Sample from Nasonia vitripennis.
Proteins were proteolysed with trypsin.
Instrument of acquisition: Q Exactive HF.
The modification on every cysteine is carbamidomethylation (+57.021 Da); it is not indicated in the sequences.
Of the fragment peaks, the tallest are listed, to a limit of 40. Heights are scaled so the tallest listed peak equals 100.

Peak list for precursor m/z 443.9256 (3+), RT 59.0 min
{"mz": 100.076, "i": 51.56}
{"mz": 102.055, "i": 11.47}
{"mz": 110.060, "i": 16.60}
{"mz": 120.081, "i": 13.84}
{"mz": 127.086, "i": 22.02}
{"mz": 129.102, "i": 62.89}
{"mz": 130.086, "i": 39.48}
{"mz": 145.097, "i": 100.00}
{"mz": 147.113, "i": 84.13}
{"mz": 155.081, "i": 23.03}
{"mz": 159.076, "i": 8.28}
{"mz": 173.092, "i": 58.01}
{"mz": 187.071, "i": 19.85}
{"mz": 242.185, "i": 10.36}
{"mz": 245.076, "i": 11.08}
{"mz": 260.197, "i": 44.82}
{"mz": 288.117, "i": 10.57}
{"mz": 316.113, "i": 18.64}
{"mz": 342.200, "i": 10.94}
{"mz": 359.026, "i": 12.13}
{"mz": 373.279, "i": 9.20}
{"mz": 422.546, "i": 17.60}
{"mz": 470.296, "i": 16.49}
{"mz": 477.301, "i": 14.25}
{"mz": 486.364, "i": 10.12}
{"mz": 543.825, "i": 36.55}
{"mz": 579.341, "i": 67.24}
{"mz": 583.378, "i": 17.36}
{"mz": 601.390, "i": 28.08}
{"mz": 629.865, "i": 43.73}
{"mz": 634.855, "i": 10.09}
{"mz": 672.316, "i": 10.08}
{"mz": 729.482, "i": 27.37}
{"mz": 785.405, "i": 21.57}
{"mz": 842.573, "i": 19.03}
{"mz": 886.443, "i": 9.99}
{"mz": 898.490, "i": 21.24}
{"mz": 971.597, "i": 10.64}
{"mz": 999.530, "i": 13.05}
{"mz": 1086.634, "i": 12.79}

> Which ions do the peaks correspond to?
147.113 is y1, 260.197 is y2, 373.279 is y3, 486.364 is y4, 601.390 is y5, 729.482 is y6, 842.573 is y7, 1086.634 is y9, 543.825 is y9++, 579.341 is y10++, 629.865 is y11++, 173.092 is b2, 129.102 is y1-H2O, 130.086 is y1-NH3, 242.185 is y2-H2O, 583.378 is y5-H2O, 477.301 is y8-H2O++, 155.081 is b2-H2O, 145.097 is a2, 159.076 is int(AD-CO), 187.071 is int(AD), 245.076 is int(DE), 288.117 is int(TAD), 316.113 is int(ADE), 342.200 is int(DII), 470.296 is int(LKDI), 102.055 is E immonium

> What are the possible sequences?
1. ATADELKDIIIK (0.99)

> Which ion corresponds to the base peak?
It is a2 at m/z 145.097: the first 2 residues (AT), charge 1+, minus CO.

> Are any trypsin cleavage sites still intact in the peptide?
It contains 1, located after K7.

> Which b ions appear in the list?
b2.